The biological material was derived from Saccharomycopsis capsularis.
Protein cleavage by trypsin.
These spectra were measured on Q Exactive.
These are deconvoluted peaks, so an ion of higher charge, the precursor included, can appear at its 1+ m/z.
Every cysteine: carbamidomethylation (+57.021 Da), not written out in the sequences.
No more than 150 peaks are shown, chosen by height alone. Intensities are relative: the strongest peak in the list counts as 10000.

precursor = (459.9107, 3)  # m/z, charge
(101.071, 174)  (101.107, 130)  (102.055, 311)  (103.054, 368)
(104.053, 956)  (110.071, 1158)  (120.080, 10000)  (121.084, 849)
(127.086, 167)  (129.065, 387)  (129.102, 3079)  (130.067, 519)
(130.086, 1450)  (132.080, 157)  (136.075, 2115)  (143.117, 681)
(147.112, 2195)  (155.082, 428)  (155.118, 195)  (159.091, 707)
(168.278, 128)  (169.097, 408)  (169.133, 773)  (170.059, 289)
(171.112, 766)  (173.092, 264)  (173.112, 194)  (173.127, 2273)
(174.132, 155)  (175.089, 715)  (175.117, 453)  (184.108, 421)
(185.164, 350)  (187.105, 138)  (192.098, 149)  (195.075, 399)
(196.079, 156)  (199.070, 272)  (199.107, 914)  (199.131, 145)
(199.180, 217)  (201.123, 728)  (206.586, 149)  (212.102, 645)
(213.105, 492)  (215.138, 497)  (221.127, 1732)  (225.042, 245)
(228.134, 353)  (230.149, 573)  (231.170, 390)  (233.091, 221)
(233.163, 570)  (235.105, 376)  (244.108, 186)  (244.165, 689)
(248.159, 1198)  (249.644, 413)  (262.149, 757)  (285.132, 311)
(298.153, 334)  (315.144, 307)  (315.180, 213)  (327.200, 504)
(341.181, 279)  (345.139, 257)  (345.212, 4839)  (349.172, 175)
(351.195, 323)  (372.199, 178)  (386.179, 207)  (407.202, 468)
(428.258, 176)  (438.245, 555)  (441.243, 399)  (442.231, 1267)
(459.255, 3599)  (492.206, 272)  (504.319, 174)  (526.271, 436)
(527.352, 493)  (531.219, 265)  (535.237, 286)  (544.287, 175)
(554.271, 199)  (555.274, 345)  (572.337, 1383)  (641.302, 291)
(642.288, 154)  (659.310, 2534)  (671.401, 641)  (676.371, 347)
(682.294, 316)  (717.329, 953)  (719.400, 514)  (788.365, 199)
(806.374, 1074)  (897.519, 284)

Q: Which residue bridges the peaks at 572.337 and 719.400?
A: Observed 147.063, residue mass 147.068, matched to phenylalanine (F).

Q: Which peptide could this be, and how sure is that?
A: KWGATDFINPTK
Match probability: 99%
Runners-up: none close

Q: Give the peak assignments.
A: y(1) 147.11; y(2) 248.16; y(3) 345.21; y(3)++ 173.11; y(5) 572.34; y(6) 719.40; b(2) 315.18; b(3) 372.20; b(5) 544.29; b(6) 659.31; b(7) 806.37; y(1)-H2O 129.10; y(1)-NH3 130.09; y(2)-H2O 230.15; y(3)-H2O 327.20; y(4)-H2O 441.24; y(4)-NH3 442.23; y(4)-H2O++ 221.13; y(6)-H2O++ 351.20; b(2)-NH3 298.15; b(5)-H2O 526.27; b(6)-H2O 641.30; b(6)-NH3 642.29; b(7)-H2O 788.37; a(1) 101.11; int GA-CO 101.07; int GA 129.07; int AT-H2O 155.08; int PT-CO 171.11; int AT 173.09; int NP-CO 184.11; int PT 199.11; int NP 212.10; int IN 228.13; int WG 244.11; int WGA 315.14; int GATD 345.14; Imm-F 120.08; Imm-W 159.09; Imm-F isotope 121.08

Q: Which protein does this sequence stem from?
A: S-(hydroxymethyl)glutathione dehydrogenase (DASC09_012370, A0AAV5QGK2, Saccharomycopsis crataegensis), residues 243 to 254.